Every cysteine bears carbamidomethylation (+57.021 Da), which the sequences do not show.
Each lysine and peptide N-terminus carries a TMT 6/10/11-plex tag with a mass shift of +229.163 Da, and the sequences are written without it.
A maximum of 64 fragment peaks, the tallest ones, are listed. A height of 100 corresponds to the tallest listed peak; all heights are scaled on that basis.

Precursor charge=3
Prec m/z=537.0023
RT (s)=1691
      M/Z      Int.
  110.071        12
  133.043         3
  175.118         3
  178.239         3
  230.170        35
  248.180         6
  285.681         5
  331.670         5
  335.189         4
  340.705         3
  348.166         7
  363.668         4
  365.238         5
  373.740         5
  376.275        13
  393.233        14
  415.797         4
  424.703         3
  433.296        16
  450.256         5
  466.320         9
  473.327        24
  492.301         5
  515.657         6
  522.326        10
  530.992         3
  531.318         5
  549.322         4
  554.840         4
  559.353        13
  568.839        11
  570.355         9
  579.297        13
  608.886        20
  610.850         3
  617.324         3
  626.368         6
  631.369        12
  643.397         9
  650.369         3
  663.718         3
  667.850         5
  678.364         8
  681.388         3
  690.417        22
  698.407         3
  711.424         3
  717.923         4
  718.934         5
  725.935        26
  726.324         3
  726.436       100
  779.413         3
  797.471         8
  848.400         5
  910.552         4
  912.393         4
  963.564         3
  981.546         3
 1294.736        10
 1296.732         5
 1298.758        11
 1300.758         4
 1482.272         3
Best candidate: YVGETKPK
How sure: 0.99
Modified residues: only the fixed ones
Theoretical neutral mass: 1607.9855 Da
Mass error: -0.3 ppm
Matched intensity: 32%
Protein match: Deoxynucleoside triphosphate triphosphohydrolase SAMHD1 (SAMHD1, A0ABI8AJ15)
Protein positions: 456-463
Species: Felis catus
Neutral mass: 1607.985 Da
Peak annotations: 230.170: whole tag, 473.327: y2, 608.886: y7++, 393.233: b1, 559.353: y6++, 376.275: y1, 568.839: b6++, 522.326: y5-NH3++, 466.320: y4++, 678.364: b4, 492.301: b2, 365.238: a1, 549.322: b3, 415.797: y3++, 779.413: b5, 650.369: a4

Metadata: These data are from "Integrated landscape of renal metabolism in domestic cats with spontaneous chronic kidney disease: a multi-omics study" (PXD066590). In terms of species, the sample is from Felis catus. Sample details: material: kidney cortex. The peptides come from proteins digested with trypsin. MS/MS acquired on Orbitrap Fusion Lumos.